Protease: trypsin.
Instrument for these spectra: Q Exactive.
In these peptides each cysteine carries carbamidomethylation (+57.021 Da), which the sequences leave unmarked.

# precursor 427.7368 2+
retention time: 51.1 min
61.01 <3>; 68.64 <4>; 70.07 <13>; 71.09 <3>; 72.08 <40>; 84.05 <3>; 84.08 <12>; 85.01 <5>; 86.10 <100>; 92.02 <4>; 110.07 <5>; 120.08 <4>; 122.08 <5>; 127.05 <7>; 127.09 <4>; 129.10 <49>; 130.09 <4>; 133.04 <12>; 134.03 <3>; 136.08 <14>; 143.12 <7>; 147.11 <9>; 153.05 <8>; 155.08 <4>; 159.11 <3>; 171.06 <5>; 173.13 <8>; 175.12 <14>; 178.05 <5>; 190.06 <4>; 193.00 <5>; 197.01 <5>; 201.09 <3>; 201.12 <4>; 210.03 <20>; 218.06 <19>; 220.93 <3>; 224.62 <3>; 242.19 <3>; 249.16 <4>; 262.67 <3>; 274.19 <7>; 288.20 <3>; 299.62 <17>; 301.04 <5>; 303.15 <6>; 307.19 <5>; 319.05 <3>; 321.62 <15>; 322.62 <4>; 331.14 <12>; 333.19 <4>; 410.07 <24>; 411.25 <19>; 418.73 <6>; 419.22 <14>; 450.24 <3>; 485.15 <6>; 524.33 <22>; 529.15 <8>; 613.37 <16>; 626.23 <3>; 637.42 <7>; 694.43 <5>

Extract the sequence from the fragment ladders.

The precursor at m/z 427.7368, charge 2+, has a neutral mass of 853.459 Da.

Beginning at water plus a proton (19.018), read the y ions from the C-terminus:
y1 175.12: +156.10 = R
y2 274.19: +99.07 = V
y3 411.25: +137.06 = H
y4 524.33: +113.08 = L/I
y5 637.42: +113.09 = L/I
y6 694.43: +57.01 = G
Going from the last y ion to the whole peptide (MH+): 160.04 = C(+57.02)

b series (read from the N-terminus; start 1.007, a proton):
b2 218.06: +217.05 = a gap (could be C(+57.02) + G, in either order)
b3 331.14: +113.08 = L/I

The peptide CGIIHVR is the match, with a theoretical mass of 853.459 Da. Telling L from I takes more than these masses.

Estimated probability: 0.99
Interpreted peaks: 175.12 -> y1+, 274.19 -> y2+, 411.25 -> y3+, 524.33 -> y4+, 262.67 -> y4++, 637.42 -> y5+, 694.43 -> y6+, 218.06 -> b2+, 331.14 -> b3+, 133.04 -> a1+, 190.06 -> a2+, 303.15 -> a3+, 418.73 -> parent-H2O++, 419.22 -> parent-NH3++, 72.08 -> imm(V), 86.10 -> imm(L/I), 110.07 -> imm(H)